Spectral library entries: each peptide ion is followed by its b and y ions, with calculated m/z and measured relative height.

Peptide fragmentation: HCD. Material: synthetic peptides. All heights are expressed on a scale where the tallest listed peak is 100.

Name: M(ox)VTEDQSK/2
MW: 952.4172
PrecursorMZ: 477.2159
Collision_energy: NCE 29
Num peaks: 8
147.1128 18 y1
234.1448 8 y2
247.1111 21 b2
362.2034 5 y3
477.2303 38 y4
606.2729 10 y5
707.3206 100 y6
806.3890 6 y7

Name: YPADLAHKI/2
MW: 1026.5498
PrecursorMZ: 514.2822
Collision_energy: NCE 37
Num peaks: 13
132.1019 9 y1
260.1969 66 y2
261.1234 30 b2
332.1605 5 b3
384.2242 5 y7 2+
397.2558 68 y3
432.7505 91 y8 2+
447.1874 13 b4
468.2929 16 y4
581.3770 24 y5
696.4039 55 y6
767.4410 100 y7
864.4938 48 y8

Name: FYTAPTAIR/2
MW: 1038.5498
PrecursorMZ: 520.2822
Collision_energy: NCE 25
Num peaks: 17
175.1190 3 y1
279.1739 18 y5 2+
288.2030 1 y2
311.1390 42 b2
314.6925 2 y6 2+
359.2401 1 y3
365.2163 1 y7 2+
412.1867 17 b3
446.7480 3 y8 2+
460.2878 2 y4
483.2238 3 b4
557.3406 78 y5
580.2766 1 b5
628.3777 27 y6
729.4254 100 y7
752.3614 1 b7
892.4887 6 y8

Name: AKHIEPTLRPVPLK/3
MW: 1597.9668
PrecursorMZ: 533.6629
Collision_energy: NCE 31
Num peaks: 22
147.1128 42 y1
200.1394 31 b2
260.1969 4 y2
290.1661 1 b5 2+
337.1983 10 b3
357.2496 16 y3
450.2823 10 b4
510.8318 47 y9 2+
523.8089 2 b9 2+
553.3708 3 y5
572.3353 2 b10 2+
575.3531 21 y10 2+
579.3250 12 b5
621.8695 51 b11 2+
631.8952 50 y11 2+
670.3959 10 b12 2+
700.4246 100 y12 2+
726.9379 36 b13 2+
923.6036 2 y8
1020.6564 26 y9
1149.6990 21 y10
1262.7831 2 y11

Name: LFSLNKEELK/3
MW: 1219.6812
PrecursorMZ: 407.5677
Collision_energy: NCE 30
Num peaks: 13
147.1128 80 y1
260.1969 54 y2
261.1598 13 b2
380.7136 18 y6 2+
389.2395 12 y3
437.2556 31 y7 2+
480.7717 100 y8 2+
518.2820 20 y4
554.3058 91 y9 2+
646.3770 30 y5
760.4199 62 y6
873.5040 20 y7
960.5360 13 y8

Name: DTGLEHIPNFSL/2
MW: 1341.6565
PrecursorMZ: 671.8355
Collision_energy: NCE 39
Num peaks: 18
110.0706 40 immonium H
132.1019 52 y1
217.0819 17 b2
219.1339 77 y2
274.1034 10 b3
366.2024 2 y3
383.6901 1 b7 2+
387.1874 8 b4
432.2165 3 b8 2+
489.2380 3 b9 2+
516.2300 12 b5
577.2980 9 y5
653.2889 100 b6
690.3821 1 y6
766.3730 71 b7
863.4258 4 b8
977.4687 17 b9
1124.5371 2 b10